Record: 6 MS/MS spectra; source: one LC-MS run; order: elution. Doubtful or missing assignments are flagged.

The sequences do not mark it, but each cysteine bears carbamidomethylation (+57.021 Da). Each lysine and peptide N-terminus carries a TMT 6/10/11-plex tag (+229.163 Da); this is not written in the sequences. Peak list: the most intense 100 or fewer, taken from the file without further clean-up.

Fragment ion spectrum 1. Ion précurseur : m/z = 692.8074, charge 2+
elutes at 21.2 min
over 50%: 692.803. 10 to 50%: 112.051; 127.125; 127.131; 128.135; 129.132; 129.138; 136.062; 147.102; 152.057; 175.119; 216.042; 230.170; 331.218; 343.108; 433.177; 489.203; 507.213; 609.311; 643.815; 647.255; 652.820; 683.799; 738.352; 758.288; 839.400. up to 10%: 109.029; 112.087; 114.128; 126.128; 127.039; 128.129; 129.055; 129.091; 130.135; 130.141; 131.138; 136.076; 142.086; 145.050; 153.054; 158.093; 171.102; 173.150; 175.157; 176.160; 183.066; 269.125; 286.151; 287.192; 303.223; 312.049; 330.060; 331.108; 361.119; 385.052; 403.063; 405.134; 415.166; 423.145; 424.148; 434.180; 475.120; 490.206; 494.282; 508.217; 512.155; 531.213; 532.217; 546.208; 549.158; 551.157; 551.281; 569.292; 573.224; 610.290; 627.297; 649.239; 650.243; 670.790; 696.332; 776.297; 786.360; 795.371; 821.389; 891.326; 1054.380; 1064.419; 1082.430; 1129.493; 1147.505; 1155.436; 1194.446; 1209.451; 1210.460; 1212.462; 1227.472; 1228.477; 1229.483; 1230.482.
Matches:
  TYDETY(ph)QR: secure, 99%
Fragment annotation: 112.087 = Imm-R-NH3, 126.128 = reporter, 127.125 = reporter, 127.131 = reporter, 128.129 = reporter, 128.135 = reporter, 129.132 = reporter, 129.138 = reporter, 130.135 = reporter, 130.141 = reporter, 131.138 = reporter, 136.076 = Imm-Y, 158.093 = y1-NH3, 175.119 = y1, 216.042 = Imm-Y(ph), 230.170 = cleaved tag, 286.151 = y2-NH3, 303.223 = a1, 331.218 = b1, 494.282 = b2, 546.208 = y3, 609.311 = b3, 643.815 = precursor-H3PO4 2+, 647.255 = y4, 683.799 = precursor-H2O 2+, 692.803 = precursor 2+, 738.352 = b4, 758.288 = y5-H2O, 776.297 = y5, 821.389 = b5-H2O, 839.400 = b5, 891.326 = y6, 1054.380 = y7, 1064.419 = b6-H2O, 1082.430 = b6

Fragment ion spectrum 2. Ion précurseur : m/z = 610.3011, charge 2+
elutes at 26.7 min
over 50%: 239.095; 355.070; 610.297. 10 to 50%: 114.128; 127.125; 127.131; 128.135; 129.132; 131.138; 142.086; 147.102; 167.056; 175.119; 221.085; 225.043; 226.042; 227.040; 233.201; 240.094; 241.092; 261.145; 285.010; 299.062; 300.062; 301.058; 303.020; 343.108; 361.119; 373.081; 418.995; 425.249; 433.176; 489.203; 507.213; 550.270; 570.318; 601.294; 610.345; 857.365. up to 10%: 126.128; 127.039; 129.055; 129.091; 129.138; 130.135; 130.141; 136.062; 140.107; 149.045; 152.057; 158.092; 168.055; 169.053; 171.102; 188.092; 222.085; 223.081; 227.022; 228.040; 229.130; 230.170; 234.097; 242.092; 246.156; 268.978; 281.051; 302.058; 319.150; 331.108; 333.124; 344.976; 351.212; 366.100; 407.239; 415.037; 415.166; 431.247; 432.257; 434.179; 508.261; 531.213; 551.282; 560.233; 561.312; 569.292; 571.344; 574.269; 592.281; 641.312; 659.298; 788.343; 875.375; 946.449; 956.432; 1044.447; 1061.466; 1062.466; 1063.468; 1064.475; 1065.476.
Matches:
  SY(ph)VESVAR: probable, 90%
Fragment annotation: 126.128 = reporter, 127.125 = reporter, 127.131 = reporter, 128.135 = reporter, 129.132 = reporter, 129.138 = reporter, 130.135 = reporter, 130.141 = reporter, 131.138 = reporter, 158.092 = y1-NH3, 175.119 = y1, 229.130 = y2-NH3, 230.170 = cleaved tag, 246.156 = y2, 432.257 = y4, 560.233 = b2, 561.312 = precursor-H3PO4 2+, 601.294 = precursor-H2O 2+, 610.297 = precursor 2+, 659.298 = b3, 788.343 = b4, 857.365 = b5-H2O, 875.375 = b5, 956.432 = b6-H2O

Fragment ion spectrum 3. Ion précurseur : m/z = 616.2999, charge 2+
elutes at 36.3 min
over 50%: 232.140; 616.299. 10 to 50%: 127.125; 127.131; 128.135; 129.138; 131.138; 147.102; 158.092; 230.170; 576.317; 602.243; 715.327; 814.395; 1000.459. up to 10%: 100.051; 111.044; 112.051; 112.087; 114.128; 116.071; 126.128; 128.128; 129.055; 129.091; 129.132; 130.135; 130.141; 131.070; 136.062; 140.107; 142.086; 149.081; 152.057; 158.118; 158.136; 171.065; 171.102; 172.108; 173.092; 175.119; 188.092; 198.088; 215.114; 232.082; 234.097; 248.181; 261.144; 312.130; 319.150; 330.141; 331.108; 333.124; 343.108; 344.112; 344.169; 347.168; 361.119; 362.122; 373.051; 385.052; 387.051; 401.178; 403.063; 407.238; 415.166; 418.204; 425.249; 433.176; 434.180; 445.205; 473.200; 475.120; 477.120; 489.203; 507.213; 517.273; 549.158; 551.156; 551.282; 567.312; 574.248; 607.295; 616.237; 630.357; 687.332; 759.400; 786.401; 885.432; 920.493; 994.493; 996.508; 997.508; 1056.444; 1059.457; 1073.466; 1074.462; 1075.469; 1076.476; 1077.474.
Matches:
  Y(ph)EIVADGR: secure, 99%
Fragment annotation: 112.087 = Imm-R-NH3, 126.128 = reporter, 127.125 = reporter, 127.131 = reporter, 128.128 = reporter, 128.135 = reporter, 129.132 = reporter, 129.138 = reporter, 130.135 = reporter, 130.141 = reporter, 131.138 = reporter, 158.092 = y1-NH3, 175.119 = y1, 215.114 = y2-NH3, 230.170 = cleaved tag, 232.140 = y2, 330.141 = y3-NH3, 347.168 = y3, 401.178 = y4-NH3, 418.204 = y4, 445.205 = a1, 473.200 = b1, 517.273 = y5, 567.312 = precursor-H3PO4 2+, 574.248 = a2, 602.243 = b2, 607.295 = precursor-H2O 2+, 616.299 = precursor 2+, 630.357 = y6, 687.332 = a3, 715.327 = b3, 759.400 = y7, 786.401 = a4, 814.395 = b4, 885.432 = b5, 1000.459 = b6

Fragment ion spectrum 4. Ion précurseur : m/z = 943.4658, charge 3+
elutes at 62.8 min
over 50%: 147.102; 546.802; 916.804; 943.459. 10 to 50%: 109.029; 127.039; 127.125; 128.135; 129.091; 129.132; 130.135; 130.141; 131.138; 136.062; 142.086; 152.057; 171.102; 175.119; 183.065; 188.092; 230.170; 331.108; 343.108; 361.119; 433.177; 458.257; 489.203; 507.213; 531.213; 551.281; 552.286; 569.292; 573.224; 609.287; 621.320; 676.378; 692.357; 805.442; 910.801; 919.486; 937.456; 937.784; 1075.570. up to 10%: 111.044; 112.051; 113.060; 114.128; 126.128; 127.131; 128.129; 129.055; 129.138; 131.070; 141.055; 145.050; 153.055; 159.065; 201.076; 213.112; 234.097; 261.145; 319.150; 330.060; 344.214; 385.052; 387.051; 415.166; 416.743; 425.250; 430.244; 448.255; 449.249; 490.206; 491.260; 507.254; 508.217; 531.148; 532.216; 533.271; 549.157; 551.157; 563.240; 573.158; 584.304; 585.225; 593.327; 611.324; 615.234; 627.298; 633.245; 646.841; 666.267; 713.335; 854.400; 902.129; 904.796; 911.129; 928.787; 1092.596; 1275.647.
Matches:
  NNYALNTTATY(ph)AEPYRPIQYR: probable, 85%
  NNYALNTTAT(ph)YAEPYRPIQYR: outside chance, 10%
Fragment annotation (best match): 126.128 = reporter, 127.125 = reporter, 127.131 = reporter, 128.129 = reporter, 128.135 = reporter, 129.132 = reporter, 129.138 = reporter, 130.135 = reporter, 130.141 = reporter, 131.138 = reporter, 175.119 = y1, 230.170 = cleaved tag, 344.214 = b1, 416.743 = y6 2+, 458.257 = b2, 546.802 = y8 2+, 593.327 = a3, 611.324 = y9 2+, 621.320 = b3, 646.841 = y10 2+, 676.378 = y5, 692.357 = b4, 805.442 = b5, 854.400 = y13 2+, 910.801 = precursor-H3PO4 3+, 911.129 = precursor-H3PO4 3+ iso1, 919.486 = b6, 937.456 = precursor-H2O 3+, 937.784 = precursor-H2O 3+ iso1, 943.459 = precursor 3+, 1075.570 = y8-NH3, 1092.596 = y8, 1275.647 = b10-H2O

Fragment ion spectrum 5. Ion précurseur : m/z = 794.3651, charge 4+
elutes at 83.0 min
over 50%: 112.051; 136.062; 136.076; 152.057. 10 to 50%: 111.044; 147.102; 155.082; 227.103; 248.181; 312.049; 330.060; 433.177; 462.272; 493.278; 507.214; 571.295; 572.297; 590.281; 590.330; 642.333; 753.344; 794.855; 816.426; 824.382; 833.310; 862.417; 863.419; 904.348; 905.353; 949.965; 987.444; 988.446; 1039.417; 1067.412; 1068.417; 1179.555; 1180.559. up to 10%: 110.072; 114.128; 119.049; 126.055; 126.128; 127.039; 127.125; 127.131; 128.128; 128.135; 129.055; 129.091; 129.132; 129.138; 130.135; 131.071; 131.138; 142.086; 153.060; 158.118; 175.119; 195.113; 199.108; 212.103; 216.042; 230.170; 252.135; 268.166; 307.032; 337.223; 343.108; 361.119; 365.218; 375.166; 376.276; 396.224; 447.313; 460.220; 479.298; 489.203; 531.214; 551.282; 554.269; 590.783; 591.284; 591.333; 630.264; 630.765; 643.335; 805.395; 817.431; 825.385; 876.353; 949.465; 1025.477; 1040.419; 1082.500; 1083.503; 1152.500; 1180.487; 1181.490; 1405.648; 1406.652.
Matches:
  GGMDY(ph)AYIPPPGLQPEPGYGYAPNQGR: uncertain, 50%
  GGMDYAY(ph)IPPPGLQPEPGYGYAPNQGR: uncertain, 40%
Fragment annotation (best match): 126.128 = reporter, 127.125 = reporter, 127.131 = reporter, 128.128 = reporter, 128.135 = reporter, 129.132 = reporter, 129.138 = reporter, 130.135 = reporter, 131.138 = reporter, 136.076 = Imm-Y, 175.119 = y1, 216.042 = Imm-Y(ph), 230.170 = cleaved tag, 252.135 = internal PPG, 268.166 = internal PGL, 365.218 = internal PPGL, 375.166 = internal PGYG, 396.224 = internal PGLQ, 462.272 = internal PPPGL, 493.278 = internal PPGLQ, 554.269 = y5-NH3, 571.295 = y5, 572.297 = y5 iso1, 590.281 = b4, 590.330 = internal PPPGLQ, 591.284 = b4 iso1, 591.333 = internal PPPGLQ iso1, 642.333 = y6, 643.335 = y6 iso1, 805.395 = y7, 833.310 = b5, 862.417 = y8, 863.419 = y8 iso1, 876.353 = a6, 904.348 = b6, 905.353 = b6 iso1, 949.465 = y18 2+, 949.965 = y18 2+ iso1, 1025.477 = y9, 1039.417 = a7, 1040.419 = a7 iso1, 1067.412 = b7, 1068.417 = b7 iso1, 1082.500 = y10, 1083.503 = y10 iso1, 1152.500 = a8, 1179.555 = y11, 1180.487 = b8, 1180.559 = y11 iso1, 1181.490 = b8 iso1, 1405.648 = y13, 1406.652 = y13 iso1

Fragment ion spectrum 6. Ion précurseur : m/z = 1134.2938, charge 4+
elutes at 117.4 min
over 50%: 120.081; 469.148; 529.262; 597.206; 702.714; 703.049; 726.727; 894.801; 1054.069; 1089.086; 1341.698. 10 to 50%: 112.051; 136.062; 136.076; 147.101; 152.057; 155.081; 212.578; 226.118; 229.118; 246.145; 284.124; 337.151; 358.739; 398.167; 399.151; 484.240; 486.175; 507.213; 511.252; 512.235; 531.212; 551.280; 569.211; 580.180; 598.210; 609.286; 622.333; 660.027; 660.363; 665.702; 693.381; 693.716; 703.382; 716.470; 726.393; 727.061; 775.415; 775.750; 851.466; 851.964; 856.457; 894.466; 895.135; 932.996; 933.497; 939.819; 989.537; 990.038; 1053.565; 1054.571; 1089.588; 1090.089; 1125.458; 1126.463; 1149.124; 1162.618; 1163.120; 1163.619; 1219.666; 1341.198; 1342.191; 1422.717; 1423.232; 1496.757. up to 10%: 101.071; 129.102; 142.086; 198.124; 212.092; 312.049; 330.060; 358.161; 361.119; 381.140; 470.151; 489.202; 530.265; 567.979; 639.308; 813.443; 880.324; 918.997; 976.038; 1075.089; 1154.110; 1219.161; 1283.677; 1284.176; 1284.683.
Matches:
  KEPEERPTFEYLQAFLEDYFTSTEPQY(ph)QPGENL: secure, 98%
Fragment annotation: 101.071 = Imm-Q, 120.081 = Imm-F, 136.076 = Imm-Y, 155.081 = internal PG, 198.124 = internal PQ-CO, 226.118 = internal PQ, 229.118 = y2-NH3, 246.145 = y2, 284.124 = internal PGE, 358.161 = y3-NH3, 358.739 = b2 2+, 398.167 = internal PGEN, 469.148 = internal PQY(ph), 470.151 = internal PQY(ph) iso1, 511.252 = y5-H2O, 512.235 = y5-NH3, 529.262 = y5, 530.265 = y5 iso1, 567.979 = b10 3+, 597.206 = internal PQY(ph)Q, 598.210 = internal PQY(ph)Q iso1, 622.333 = b11 3+, 639.308 = y6-H2O, 660.027 = b12 3+, 660.363 = b12 3+ iso1, 702.714 = b13 3+, 703.049 = b13 3+ iso1, 703.382 = b13 3+ iso2, 716.470 = b2, 726.393 = b14 3+, 726.727 = b14 3+ iso1, 727.061 = b14 3+ iso2, 775.415 = b15 3+, 775.750 = b15 3+ iso1, 851.466 = b10 2+, 851.964 = b10 2+ iso1, 894.466 = b18 3+, 894.801 = b18 3+ iso1, 895.135 = b18 3+ iso2, 932.996 = b11 2+, 933.497 = b11 2+ iso1, 989.537 = b12 2+, 990.038 = b12 2+ iso1, 1053.565 = b13 2+, 1054.069 = b13 2+ iso1, 1054.571 = b13 2+ iso2, 1089.086 = b14 2+, 1089.588 = b14 2+ iso1, 1090.089 = b14 2+ iso2, 1125.458 = y9, 1126.463 = y9 iso1, 1154.110 = b15-NH3 2+, 1162.618 = b15 2+, 1163.120 = b15 2+ iso1, 1163.619 = b15 2+ iso2, 1219.161 = b16 2+, 1219.666 = b16 2+ iso1, 1283.677 = b17 2+, 1284.176 = b17 2+ iso1, 1284.683 = b17 2+ iso2, 1341.198 = b18 2+, 1341.698 = b18 2+ iso1, 1342.191 = b18 2+ iso2, 1422.717 = b19 2+

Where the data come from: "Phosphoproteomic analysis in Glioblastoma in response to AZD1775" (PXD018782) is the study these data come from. Origin (species): Homo sapiens. Urea lysis, DTT/iodoacetamide, trypsin digestion, C18 desalting, TMT6/TMT10 (or TMT5) labelling; phosphotyrosine immunoprecipitation plus Fe-NTA spin column enrichment (supernatant kept); nanoLC on Agilent 1200 with Q Exactive/HF data-dependent acquisition. Sample details: strain: patient-derived xenograft line GBM22; material: glioblastoma xenograft tumour tissue; health: glioblastoma; method: TMT10plex labelling. Digestion of the proteins employed trypsin. The method of fragmentation was HCD.